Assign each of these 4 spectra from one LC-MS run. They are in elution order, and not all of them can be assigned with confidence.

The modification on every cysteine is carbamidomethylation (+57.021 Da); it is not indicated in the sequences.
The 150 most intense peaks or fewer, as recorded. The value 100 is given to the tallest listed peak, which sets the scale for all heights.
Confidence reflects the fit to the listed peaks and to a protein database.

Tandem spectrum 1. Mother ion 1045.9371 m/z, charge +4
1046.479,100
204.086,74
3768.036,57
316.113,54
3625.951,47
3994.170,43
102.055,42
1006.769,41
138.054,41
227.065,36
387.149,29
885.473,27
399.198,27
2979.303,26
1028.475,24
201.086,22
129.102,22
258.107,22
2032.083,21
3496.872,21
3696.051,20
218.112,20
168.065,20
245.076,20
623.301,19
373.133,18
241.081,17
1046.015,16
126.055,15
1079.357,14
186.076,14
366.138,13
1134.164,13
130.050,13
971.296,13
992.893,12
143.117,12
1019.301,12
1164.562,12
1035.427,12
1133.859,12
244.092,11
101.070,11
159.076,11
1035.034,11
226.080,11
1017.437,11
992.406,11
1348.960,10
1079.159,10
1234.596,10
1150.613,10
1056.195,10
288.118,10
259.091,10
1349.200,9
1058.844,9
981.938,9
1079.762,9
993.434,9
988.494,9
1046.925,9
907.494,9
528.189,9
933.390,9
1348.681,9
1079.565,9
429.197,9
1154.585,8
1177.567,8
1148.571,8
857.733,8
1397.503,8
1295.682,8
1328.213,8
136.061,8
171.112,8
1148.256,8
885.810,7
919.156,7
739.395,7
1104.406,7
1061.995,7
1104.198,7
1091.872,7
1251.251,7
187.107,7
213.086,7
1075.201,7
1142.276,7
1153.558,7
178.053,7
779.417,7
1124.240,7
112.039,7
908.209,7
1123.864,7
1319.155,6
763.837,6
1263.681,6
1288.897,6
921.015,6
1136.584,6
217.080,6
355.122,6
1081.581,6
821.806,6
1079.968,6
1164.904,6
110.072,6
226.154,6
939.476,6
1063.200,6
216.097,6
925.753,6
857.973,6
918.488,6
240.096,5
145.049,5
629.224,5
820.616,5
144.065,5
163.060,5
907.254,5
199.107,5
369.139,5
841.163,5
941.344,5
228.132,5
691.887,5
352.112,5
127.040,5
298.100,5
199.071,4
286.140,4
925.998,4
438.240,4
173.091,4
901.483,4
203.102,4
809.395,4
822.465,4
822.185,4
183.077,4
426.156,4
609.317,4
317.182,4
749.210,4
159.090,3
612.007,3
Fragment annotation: nothing assigned
Best match: none found
Measured neutral mass: 4179.719 Da

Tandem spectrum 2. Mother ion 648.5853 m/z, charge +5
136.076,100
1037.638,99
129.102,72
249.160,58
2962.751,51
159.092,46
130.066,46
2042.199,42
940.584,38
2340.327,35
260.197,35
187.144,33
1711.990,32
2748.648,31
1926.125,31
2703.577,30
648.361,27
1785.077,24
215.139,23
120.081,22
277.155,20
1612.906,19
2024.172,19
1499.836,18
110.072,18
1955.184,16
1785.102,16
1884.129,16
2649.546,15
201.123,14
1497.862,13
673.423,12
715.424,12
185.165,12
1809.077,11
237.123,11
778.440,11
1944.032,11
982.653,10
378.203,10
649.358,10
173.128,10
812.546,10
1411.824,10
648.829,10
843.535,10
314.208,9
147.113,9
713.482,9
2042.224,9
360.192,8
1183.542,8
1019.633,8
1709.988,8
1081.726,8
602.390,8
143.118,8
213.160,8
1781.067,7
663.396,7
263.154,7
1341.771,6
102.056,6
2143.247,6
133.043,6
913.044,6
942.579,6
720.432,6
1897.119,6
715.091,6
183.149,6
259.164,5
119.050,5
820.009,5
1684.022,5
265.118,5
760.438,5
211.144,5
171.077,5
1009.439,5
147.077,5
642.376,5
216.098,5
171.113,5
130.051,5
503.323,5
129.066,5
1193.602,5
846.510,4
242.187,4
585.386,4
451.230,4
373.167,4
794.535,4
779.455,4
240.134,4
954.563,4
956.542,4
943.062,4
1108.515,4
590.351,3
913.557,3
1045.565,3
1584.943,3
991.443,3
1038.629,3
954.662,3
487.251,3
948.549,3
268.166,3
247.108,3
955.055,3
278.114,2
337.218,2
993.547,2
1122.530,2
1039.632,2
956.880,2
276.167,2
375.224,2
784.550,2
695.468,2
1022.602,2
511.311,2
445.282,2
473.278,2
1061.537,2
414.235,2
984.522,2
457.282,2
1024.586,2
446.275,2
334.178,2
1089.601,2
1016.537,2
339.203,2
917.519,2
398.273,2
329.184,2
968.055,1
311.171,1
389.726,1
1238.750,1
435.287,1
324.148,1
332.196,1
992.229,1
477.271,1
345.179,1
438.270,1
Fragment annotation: {"102.056": "a1", "129.102": "y1-18", "147.113": "y1", "242.187": "y2-18", "260.197": "y2", "277.155": "b5-18^2+", "311.171": "b3-18", "314.208": "y5-18^2+", "329.184": "b3", "457.282": "b4", "913.044": "y14-17^2+"}
Best match: EAKKNKRERKEERQKNRKKEKKELK
Confidence: 0.35
Measured neutral mass: 3237.890 Da

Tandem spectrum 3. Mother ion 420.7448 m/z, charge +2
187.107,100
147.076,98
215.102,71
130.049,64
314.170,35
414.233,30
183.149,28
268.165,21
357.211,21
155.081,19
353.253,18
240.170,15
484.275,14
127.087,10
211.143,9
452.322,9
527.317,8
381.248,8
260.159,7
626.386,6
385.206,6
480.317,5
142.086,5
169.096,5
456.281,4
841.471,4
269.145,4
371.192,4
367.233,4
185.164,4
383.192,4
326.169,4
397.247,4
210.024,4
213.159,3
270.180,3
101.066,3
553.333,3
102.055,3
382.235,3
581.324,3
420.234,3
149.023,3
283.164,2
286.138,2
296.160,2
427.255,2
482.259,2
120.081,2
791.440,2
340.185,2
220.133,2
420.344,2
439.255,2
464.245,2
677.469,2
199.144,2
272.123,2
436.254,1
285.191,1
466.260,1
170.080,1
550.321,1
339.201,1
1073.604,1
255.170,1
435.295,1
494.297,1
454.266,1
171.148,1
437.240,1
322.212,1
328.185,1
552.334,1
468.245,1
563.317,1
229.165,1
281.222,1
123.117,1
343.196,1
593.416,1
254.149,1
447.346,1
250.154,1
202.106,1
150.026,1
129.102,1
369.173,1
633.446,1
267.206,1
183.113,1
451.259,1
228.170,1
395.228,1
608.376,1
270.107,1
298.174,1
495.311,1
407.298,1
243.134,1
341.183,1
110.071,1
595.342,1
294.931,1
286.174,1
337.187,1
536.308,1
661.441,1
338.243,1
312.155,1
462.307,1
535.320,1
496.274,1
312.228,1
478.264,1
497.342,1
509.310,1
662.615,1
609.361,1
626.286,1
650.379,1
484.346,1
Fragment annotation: {"127.087": "int. GP-28", "130.049": "y1-17", "147.076": "y1", "155.081": "int. GP", "171.148": "int. VV-28", "183.149": "int. PI-28", "185.164": "int. VL-28", "187.107": "a2", "199.144": "int. VV", "211.143": "int. PI", "213.159": "int. VL", "215.102": "b2", "243.134": "y2-17", "260.159": "y2", "268.165": "int. LGP", "270.180": "int. VLG", "286.174": "a3", "296.160": "b3-18", "312.228": "int. VVL", "314.170": "b3", "339.201": "y3-18", "340.185": "y3-17", "357.211": "y3", "367.233": "int. VLGP", "381.248": "int. LGPI", "414.233": "y4", "427.255": "b4", "456.281": "a5", "466.260": "b5-18", "484.275": "b5", "527.317": "y5", "553.333": "a6", "563.317": "b6-18", "581.324": "b6", "609.361": "y6-17", "626.386": "y6"}
Best match: DVVLGPIQ
Confidence: 0.95
Formula: C38H65N9O12
Precursor mass error: -0.3 ppm
Measured neutral mass: 839.475 Da

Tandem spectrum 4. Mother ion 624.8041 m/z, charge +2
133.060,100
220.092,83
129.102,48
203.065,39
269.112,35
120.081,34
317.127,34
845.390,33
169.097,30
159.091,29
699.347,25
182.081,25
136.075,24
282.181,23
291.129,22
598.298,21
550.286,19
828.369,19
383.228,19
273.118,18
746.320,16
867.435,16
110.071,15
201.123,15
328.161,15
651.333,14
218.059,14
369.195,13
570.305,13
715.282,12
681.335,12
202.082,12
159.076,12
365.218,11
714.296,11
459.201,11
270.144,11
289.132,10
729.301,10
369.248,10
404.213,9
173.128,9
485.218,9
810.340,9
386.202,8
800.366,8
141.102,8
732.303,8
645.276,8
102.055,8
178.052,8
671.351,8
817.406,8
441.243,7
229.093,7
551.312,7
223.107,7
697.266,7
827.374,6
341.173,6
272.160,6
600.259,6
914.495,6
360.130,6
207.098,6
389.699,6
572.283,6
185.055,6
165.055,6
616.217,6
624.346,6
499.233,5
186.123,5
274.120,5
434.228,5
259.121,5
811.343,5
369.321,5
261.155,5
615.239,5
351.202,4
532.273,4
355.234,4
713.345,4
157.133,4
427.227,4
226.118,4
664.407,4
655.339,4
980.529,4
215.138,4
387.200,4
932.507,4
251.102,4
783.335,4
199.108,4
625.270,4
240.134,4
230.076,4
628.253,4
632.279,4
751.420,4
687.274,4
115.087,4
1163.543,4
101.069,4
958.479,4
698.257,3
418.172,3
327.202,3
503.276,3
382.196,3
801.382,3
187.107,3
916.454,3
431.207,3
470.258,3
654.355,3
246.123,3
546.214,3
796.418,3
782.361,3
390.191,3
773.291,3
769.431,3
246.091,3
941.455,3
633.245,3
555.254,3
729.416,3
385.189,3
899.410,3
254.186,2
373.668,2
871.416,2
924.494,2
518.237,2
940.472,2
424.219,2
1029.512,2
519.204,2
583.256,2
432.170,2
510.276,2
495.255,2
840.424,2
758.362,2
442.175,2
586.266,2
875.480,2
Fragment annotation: {"133.060": "y1", "159.091": "Imm-W", "173.128": "a2", "201.123": "b2", "202.082": "y2-18", "203.065": "y2-17", "220.092": "y2", "272.160": "int. IAS", "273.118": "y3-18", "274.120": "y3-18 13C", "291.129": "y3", "327.202": "int. NVI", "328.161": "int. NNV", "360.130": "int. MNN", "369.195": "b3-18", "386.202": "y4-18", "404.213": "y4", "432.170": "int. WMN", "441.243": "int. NNVI", "459.201": "int. MNNV", "503.276": "y5", "518.237": "b4", "519.204": "int. SWMN", "546.214": "int. WMNN", "632.279": "b5", "729.301": "b6-17", "746.320": "b6", "827.374": "b7-18", "828.369": "b7-17", "845.390": "b7", "940.472": "b8-18", "941.455": "b8-17", "958.479": "b8", "1029.512": "b9"}
Best match: ISWMNNVIASN
Confidence: 0.99
Formula: C54H85N15O17S
Precursor mass error: -2.6 ppm
Measured neutral mass: 1247.594 Da

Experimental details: In terms of species, the sample is from Mus musculus. The study asks whether loss of the imprinted gene neuronatin (Nnat) changes the processing of insulin and other bioactive peptides in the pancreas. Pancreas peptidomes from wild type littermates and Nnat-deficient mice carrying a paternal null allele were compared. Sample details: material: pancreas; extract: peptides, guanidine HCl extraction and solid phase extraction, reduced and alkylated. Protease: none. Instrument of acquisition: Q Exactive.